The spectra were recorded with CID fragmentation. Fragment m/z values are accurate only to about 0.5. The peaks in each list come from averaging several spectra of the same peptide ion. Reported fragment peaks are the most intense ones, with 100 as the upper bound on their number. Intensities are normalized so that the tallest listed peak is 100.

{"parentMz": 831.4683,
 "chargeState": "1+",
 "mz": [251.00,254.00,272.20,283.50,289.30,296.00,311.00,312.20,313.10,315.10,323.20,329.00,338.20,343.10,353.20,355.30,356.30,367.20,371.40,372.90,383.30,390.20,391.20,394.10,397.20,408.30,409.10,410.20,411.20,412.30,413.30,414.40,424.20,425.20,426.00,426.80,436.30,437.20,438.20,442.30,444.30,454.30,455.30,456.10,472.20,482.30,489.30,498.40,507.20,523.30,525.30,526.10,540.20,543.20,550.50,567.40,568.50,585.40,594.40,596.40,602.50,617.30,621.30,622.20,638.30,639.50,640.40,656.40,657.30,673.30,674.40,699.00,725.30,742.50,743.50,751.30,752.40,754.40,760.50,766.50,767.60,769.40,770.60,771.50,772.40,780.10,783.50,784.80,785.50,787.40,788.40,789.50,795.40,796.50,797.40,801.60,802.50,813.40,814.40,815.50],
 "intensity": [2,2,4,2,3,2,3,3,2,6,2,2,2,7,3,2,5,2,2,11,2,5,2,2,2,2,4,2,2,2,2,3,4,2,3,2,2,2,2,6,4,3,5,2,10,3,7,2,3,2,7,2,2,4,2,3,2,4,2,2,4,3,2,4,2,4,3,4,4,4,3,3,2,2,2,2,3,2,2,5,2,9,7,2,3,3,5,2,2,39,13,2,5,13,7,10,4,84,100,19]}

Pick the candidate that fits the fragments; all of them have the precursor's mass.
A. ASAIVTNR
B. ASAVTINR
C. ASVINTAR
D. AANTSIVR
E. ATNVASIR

Candidate A.

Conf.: secure
Assignments:
y4-NH3: 472.20
precursor-H2O: 813.40
precursor-NH3: 814.40